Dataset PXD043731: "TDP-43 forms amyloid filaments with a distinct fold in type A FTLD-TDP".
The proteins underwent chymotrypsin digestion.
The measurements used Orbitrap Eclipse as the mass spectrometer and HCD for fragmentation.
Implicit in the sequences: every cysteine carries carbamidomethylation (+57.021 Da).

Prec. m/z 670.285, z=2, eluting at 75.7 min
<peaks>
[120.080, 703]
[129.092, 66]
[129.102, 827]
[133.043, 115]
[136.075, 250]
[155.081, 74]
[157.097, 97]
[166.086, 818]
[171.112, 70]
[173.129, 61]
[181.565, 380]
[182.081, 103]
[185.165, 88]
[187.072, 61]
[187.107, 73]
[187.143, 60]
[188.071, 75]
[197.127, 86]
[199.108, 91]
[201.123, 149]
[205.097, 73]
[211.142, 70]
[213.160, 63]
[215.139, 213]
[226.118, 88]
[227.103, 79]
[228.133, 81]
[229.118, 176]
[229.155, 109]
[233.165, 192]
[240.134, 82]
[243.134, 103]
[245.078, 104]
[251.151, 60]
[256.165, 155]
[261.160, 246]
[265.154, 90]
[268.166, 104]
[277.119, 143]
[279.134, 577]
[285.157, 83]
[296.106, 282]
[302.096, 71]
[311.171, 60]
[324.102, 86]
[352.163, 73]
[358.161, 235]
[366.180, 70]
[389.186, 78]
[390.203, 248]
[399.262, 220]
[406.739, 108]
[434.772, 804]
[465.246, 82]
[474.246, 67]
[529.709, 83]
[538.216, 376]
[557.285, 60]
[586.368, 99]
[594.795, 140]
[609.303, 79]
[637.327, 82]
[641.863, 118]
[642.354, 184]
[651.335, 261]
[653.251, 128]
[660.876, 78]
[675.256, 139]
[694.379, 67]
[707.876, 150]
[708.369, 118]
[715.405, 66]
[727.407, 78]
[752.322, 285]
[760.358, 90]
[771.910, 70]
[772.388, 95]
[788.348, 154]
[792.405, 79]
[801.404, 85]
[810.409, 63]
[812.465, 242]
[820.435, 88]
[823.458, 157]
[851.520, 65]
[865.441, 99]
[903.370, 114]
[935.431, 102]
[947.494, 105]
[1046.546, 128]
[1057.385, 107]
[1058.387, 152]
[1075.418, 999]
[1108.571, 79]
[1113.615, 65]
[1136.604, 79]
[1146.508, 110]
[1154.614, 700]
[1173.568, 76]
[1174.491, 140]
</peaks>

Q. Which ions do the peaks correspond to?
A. 120.080 [F immonium], 133.043 [a1], 136.075 [Y immonium], 166.086 [y1], 265.154 [y2], 296.106 [a2], 324.102 [b2], 352.163 [internal VDH], 366.180 [internal DHL], 465.246 [internal VDHL], 538.216 [b9++], 675.256 [b5], 788.348 [b6], 903.370 [b7], 1057.385 [b9-H2O], 1075.418 [b9], 1174.491 [b10]

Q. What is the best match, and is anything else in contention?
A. CYVDHLDGDVF
Assignment confidence: confident, 99%

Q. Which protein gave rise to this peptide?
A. Versican core protein (VCAN, P13611), residues 243 to 253.